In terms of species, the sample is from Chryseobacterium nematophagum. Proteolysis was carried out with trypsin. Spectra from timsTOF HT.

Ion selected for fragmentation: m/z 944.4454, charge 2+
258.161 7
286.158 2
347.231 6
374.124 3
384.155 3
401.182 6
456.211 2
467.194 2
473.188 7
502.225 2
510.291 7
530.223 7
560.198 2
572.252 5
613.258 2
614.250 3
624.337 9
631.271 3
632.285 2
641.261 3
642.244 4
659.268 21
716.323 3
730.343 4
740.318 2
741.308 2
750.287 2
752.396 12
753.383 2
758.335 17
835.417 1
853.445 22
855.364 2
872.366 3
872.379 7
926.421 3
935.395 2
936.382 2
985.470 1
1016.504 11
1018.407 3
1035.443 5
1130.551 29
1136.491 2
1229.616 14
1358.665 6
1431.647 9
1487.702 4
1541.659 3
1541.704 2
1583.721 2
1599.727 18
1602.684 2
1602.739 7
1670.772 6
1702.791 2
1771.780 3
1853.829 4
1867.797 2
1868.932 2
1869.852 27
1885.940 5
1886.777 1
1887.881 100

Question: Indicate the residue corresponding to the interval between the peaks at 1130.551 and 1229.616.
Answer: Gap: 99.065 | Match: valine (V) | Residue mass: 99.068

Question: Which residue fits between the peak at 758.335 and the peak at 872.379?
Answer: The observed gap, 114.044, agrees with the residue mass of asparagine (N), 114.043.

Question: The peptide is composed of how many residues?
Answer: Its length is 15 residues.

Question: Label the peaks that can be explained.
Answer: 258.161 a2 | 286.158 b2 | 347.231 y3 | 401.182 b3 | 473.188 int VDEE | 510.291 y4 | 530.223 b4 | 624.337 y5 | 631.271 a5 | 641.261 b5-H2O | 659.268 b5 | 730.343 a6 | 740.318 b6-H2O | 752.396 y6 | 758.335 b6 | 853.445 y7 | 855.364 b7-NH3 | 872.379 b7 | 1016.504 y8 | 1018.407 b8-NH3 | 1035.443 b8 | 1130.551 y9 | 1136.491 b9 | 1229.616 y10 | 1358.665 y11 | 1487.702 y12 | 1541.659 b12 | 1602.739 y13 | 1887.881 parent

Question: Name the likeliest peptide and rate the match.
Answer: WVDEEVNYTQNYLSK
Reliability: 0.99
Competing matches: none

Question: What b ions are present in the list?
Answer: b2, b3, b4, b5, b6, b7, b8, b9 and b12.

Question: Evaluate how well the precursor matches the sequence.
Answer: The m/z calculates to 944.4416, so the error is +4.0 ppm.

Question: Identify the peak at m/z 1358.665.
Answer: The ion y11 accounts for m/z 1358.665: the last 11 residues (EVNYTQNYLSK), charge 1+.